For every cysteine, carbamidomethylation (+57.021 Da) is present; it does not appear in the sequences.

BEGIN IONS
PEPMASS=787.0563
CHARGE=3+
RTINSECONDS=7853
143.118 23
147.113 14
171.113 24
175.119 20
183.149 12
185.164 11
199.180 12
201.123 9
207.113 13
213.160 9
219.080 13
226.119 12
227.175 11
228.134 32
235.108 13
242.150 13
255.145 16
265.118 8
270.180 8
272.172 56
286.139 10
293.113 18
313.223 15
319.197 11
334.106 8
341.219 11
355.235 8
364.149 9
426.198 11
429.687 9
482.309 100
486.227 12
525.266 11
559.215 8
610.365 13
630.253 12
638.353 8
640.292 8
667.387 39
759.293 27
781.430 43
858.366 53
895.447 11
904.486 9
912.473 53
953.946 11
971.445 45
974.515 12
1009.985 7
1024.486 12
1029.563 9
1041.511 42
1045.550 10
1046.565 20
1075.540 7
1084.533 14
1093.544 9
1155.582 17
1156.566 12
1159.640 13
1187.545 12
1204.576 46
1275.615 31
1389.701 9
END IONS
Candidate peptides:
1) AM(ox)DPQAEVLLAYEMNGQPLPR | 0.99
Formula: C102H163N27O33S2
Share of listed intensity explained: 71%
Backbone bonds with an ion: 17 of 20
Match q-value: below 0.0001
Organism: Rattus norvegicus
Measured neutral mass: 2358.147 Da
Ions assigned: y1 175.119; int. VL-CO 185.164; int. LL-CO 199.180; int. AY-CO 207.113; int. VL 213.160; b2 219.080; int. PQ 226.119; int. LL 227.175; int. AY 235.108; y2-NH3 255.145; int. YE-CO 265.118; y2 272.172; int. YE 293.113; b3 334.106; int. AYE 364.149; int. PQAE 426.198; y4 482.309; int. PQAEV 525.266; b5 559.215; y5 610.365; b6 630.253; int. PQAEVL 638.353; y6 667.387; b7 759.293; y7 781.430; b8 858.366; y8-NH3 895.447; y8 912.473; b9 971.445; y9-NH3 1024.486; y9 1041.511; b10 1084.533; b11 1155.582; y10-NH3 1187.545; y10 1204.576; y11 1275.615

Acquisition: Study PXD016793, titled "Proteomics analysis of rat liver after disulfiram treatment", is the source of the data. The sample is from Rattus norvegicus. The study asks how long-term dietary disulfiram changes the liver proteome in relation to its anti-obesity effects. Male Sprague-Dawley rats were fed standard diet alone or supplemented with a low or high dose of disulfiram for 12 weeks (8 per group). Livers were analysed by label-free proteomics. Sample conditions: strain: Sprague-Dawley; material: liver; treatment: disulfiram; dose: 100 mg/kg body weight; medium: standard diet; time: 12 weeks. Digestion enzyme: trypsin. The spectra come from Q Exactive, and fragmentation was by HCD.